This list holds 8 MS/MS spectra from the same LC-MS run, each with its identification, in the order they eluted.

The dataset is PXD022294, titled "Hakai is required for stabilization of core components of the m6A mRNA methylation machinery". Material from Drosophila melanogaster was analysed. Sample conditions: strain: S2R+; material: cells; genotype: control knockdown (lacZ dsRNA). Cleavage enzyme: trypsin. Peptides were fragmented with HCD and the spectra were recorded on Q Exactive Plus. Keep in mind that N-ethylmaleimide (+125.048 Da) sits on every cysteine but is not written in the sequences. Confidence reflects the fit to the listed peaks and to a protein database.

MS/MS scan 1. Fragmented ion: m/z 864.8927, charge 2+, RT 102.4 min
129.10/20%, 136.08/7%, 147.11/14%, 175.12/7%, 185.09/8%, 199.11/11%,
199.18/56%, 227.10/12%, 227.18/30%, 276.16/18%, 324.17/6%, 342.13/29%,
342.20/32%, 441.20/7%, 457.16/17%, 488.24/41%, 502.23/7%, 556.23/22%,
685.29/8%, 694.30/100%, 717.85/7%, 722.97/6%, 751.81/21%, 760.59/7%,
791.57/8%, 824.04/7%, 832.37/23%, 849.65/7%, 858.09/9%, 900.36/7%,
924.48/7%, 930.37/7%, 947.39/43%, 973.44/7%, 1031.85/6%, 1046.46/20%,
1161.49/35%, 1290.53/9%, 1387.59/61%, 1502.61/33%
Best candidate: LLDPEDVDTNEPDEK
Confidence in the match: 99%
Other contenders: none
Bond coverage: 10 of 14
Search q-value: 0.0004
Protein's organism: Drosophila melanogaster
Fragment assignments: 129.10 (y1-H2O); 147.11 (y1); 199.11 (int(PE-CO)); 199.18 (a2); 227.10 (int(PE)); 227.18 (b2); 276.16 (y2); 342.13 (int(DPE)); 342.20 (b3); 441.20 (int(PEDV)); 457.16 (int(DPED)); 488.24 (y4); 556.23 (int(PEDVD)); 685.29 (y12-H2O++); 694.30 (y12++); 751.81 (y13++); 832.37 (y7); 930.37 (y8-NH3); 947.39 (y8); 1046.46 (y9); 1161.49 (y10); 1290.53 (y11); 1387.59 (y12); 1502.61 (y13)

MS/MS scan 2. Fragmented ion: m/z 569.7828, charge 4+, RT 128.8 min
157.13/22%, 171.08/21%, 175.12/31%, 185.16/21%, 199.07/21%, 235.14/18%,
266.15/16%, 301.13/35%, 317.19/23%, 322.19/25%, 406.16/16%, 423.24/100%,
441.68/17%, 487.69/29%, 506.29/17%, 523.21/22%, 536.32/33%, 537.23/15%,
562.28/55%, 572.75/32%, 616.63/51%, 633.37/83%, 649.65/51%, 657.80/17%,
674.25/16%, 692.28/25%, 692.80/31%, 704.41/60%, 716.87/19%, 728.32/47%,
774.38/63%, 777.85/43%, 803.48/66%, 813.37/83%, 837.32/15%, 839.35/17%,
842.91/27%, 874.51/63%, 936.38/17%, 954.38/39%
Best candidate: ESIVYHDGSNYHAVAPLTFR
Confidence in the match: 99%
Other contenders: none
Bond coverage: 14 of 19
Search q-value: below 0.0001
Protein's organism: Drosophila melanogaster
Fragment assignments: 175.12 (y1); 199.07 (b2-H2O); 301.13 (int(YH)); 317.19 (y5++); 322.19 (y2); 423.24 (y3); 506.29 (y9++); 536.32 (y4); 562.28 (y15+++); 616.63 (y16+++); 633.37 (y5); 649.65 (y17+++); 692.80 (b12-H2O++); 704.41 (y6); 716.87 (y13++); 728.32 (b13-H2O++); 774.38 (y14++); 777.85 (b14-H2O++); 803.48 (y7); 813.37 (b15-H2O++); 842.91 (y15++); 874.51 (y8)

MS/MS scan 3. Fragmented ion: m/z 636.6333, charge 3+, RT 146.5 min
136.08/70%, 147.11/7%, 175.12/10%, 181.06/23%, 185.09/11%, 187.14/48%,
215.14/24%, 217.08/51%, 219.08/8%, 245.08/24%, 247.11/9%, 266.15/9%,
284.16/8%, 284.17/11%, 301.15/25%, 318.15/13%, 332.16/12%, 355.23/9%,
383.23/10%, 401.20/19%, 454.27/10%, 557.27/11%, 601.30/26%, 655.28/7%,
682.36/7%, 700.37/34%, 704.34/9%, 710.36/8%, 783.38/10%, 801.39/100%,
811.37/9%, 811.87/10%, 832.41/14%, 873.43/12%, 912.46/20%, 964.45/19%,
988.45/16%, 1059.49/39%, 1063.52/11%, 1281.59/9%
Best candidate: DEPSVVAM[Oxidation]VYPFTGDHK
Confidence in the match: 99%
Other contenders: none
Bond coverage: 9 of 16
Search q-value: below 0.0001
Fragment assignments: 136.08 (imm. Y); 147.11 (y1); 185.09 (int(PS)); 217.08 (a2); 219.08 (int(AM[Oxidation])); 245.08 (b2); 247.11 (int(M[Oxidation]V)); 284.17 (y2); 318.15 (int(VAM[Oxidation])); 383.23 (int(PSVV)); 401.20 (y7++); 454.27 (int(PSVVA)); 557.27 (y5); 601.30 (int(PSVVAM[Oxidation])); 655.28 (int(PFTGDH)); 704.34 (y6); 783.38 (y7-H2O); 801.39 (y7); 832.41 (y15++); 964.45 (y8); 1063.52 (y9); 1281.59 (y11)

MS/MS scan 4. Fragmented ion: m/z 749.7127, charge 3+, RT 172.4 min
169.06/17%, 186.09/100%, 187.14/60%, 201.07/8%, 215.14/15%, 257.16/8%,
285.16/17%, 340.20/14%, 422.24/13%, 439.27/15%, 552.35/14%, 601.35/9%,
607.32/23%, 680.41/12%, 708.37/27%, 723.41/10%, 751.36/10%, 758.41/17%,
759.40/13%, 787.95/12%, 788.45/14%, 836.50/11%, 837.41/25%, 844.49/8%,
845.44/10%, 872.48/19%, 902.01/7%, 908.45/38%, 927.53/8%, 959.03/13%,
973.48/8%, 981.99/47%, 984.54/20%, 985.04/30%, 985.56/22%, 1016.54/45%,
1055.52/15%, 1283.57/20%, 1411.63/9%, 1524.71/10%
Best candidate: ANVPNKVIQCFAETGQFQK
Confidence in the match: 99%
Other contenders: none
Bond coverage: 11 of 18
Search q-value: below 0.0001
Protein's organism: Drosophila melanogaster
Fragment assignments: 169.06 (b2-NH3); 186.09 (b2); 257.16 (a3); 285.16 (b3); 340.20 (int(PNK)); 422.24 (y3); 439.27 (int(VPNK)); 552.35 (int(PNKVI)); 607.32 (y5); 680.41 (int(PNKVIQ)); 708.37 (y6); 723.41 (b7); 836.50 (b8); 837.41 (y7); 908.45 (y8); 973.48 (y16-NH3++); 981.99 (y16++); 1055.52 (y9); 1283.57 (y10); 1411.63 (y11); 1524.71 (y12)

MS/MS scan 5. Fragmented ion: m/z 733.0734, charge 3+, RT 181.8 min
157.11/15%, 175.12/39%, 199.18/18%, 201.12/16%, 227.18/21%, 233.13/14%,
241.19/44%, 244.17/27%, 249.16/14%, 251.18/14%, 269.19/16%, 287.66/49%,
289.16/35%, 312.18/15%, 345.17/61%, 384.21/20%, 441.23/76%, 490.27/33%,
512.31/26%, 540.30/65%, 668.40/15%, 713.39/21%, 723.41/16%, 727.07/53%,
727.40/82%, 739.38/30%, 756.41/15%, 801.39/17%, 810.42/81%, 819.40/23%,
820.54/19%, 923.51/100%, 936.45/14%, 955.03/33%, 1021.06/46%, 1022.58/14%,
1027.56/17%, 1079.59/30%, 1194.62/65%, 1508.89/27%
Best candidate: RPLVLQLIYSPLDDRENR
Confidence in the match: 90%
Other contenders: none
Bond coverage: 6 of 17
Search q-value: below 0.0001
Protein's organism: Drosophila melanogaster
Fragment assignments: 157.11 (y1-H2O); 175.12 (y1); 287.66 (y4++); 289.16 (y2); 345.17 (y5++); 727.07 (parent-H2O+++); 727.40 (parent-NH3+++); 820.54 (b7); 955.03 (b16++); 1021.06 (y17++); 1508.89 (b13)

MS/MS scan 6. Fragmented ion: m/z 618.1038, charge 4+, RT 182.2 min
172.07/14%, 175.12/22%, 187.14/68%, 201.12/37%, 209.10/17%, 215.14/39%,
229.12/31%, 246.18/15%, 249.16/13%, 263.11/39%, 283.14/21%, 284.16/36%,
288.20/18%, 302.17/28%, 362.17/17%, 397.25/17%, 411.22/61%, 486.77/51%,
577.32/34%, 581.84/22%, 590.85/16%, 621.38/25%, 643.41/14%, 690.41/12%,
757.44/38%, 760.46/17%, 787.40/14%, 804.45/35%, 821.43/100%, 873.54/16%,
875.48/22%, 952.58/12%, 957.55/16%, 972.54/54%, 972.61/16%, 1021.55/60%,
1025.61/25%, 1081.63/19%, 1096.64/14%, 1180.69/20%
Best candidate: VETGVLKPGTVVVFAPANITTEVK
Confidence in the match: 90%
Other contenders: none
Bond coverage: 9 of 23
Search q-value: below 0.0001
Protein's organism: Drosophila melanogaster
Fragment assignments: 201.12 (a2); 229.12 (b2); 246.18 (y2); 283.14 (int(PAN)); 302.17 (a3); 486.77 (y9++); 577.32 (y5); 581.84 (b12-H2O++); 590.85 (b12++); 690.41 (y6); 804.45 (y7); 875.48 (y8); 972.54 (y9); 1081.63 (b11); 1180.69 (b12)

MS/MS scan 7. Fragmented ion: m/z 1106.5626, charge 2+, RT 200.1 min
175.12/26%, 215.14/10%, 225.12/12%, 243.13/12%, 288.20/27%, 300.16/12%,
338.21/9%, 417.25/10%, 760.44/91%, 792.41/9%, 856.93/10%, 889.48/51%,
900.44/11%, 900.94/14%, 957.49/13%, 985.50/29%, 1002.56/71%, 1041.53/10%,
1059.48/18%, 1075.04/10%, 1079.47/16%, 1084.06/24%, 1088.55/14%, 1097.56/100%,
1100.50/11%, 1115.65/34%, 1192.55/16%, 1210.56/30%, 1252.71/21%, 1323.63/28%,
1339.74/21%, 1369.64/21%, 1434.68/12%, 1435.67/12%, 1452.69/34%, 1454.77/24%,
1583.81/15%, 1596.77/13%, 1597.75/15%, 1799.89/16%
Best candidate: ELGLSEEDSHIIEPFVELR
Confidence in the match: 99%
Other contenders: none
Bond coverage: 15 of 18
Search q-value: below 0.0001
Protein's organism: Drosophila melanogaster
Fragment assignments: 175.12 (y1); 215.14 (a2); 225.12 (b2-H2O); 243.13 (b2); 288.20 (y2); 300.16 (b3); 417.25 (y3); 760.44 (y6); 792.41 (y13++); 856.93 (y14++); 889.48 (y7); 900.44 (y15++); 900.94 (y15++ isotope); 985.50 (y17++); 1002.56 (y8); 1079.47 (b10-H2O); 1097.56 (parent-H2O++); 1115.65 (y9); 1192.55 (b11-H2O); 1210.56 (b11); 1252.71 (y10); 1339.74 (y11); 1434.68 (b13-H2O); 1435.67 (b13-H2O isotope); 1452.69 (b13); 1454.77 (y12); 1583.81 (y13); 1799.89 (y15)

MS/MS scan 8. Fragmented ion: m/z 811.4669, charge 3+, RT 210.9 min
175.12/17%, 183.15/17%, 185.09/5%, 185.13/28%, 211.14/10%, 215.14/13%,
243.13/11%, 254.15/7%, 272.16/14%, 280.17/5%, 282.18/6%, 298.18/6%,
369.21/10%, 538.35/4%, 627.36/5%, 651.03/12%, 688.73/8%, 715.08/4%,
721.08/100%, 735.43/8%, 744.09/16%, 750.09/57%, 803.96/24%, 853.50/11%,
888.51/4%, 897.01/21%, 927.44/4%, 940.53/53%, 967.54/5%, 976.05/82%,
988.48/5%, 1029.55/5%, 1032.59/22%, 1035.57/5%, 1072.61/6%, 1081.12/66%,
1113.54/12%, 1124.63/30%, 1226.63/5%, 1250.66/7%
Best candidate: ALSPIASSVHQLLLIQAFRPDR
Confidence in the match: 90%
Other contenders: none
Bond coverage: 10 of 21
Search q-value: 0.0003
Protein's organism: Drosophila melanogaster
Fragment assignments: 175.12 (y1); 183.15 (int(PI-CO)); 185.09 (int(SP)); 185.13 (b2); 211.14 (int(PI)); 254.15 (b3-H2O); 272.16 (b3); 280.17 (int(LSP-H2O)); 282.18 (int(PIA)); 298.18 (int(LSP)); 369.21 (b4); 721.08 (y19+++); 735.43 (y12++); 750.09 (y20+++); 803.96 (y13++); 853.50 (y14++); 888.51 (y15-NH3++); 897.01 (y15++); 940.53 (y16++); 967.54 (y17-NH3++); 976.05 (y17++); 1032.59 (y18++); 1072.61 (y19-NH3++); 1081.12 (y19++); 1124.63 (y20++)